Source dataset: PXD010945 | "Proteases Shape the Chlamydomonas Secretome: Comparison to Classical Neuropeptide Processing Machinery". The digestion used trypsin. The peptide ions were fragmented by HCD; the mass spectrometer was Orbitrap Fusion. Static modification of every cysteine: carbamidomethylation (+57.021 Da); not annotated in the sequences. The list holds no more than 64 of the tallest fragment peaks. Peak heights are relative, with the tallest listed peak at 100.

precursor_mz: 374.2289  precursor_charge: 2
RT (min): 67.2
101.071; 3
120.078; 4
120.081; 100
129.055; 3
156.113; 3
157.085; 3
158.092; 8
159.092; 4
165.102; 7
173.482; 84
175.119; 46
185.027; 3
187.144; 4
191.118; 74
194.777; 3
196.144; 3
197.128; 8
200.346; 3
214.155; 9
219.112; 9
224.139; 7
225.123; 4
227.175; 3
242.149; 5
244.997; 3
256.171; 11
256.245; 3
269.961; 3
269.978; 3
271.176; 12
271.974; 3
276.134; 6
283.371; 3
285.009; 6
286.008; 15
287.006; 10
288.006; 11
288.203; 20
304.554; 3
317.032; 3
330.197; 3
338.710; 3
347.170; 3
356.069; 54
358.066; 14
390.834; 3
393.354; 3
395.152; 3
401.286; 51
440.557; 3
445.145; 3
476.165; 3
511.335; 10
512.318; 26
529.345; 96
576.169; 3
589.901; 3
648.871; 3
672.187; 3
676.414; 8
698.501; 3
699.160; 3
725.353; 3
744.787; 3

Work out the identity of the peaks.
175.119 (y1 +R); 288.203 (y2 +L); 401.286 (y3 +L); 529.345 (y5 +GA); 676.414 (y6 +F); 338.710 (y6^2+); 219.112 (b2 +AF); 276.134 (b3 +G); 347.170 (b4 +A); 158.092 (y1-NH3); 271.176 (y2-NH3); 512.318 (y5-NH3); 330.197 (y6-NH3^2+); 191.118 (a2); 227.175 (internal-LL); 242.149 (internal-GAL); 120.081 (imm(F))

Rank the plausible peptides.
#1 AFGALLR (99%)

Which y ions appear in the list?
y1, y2, y3, y5 and y6.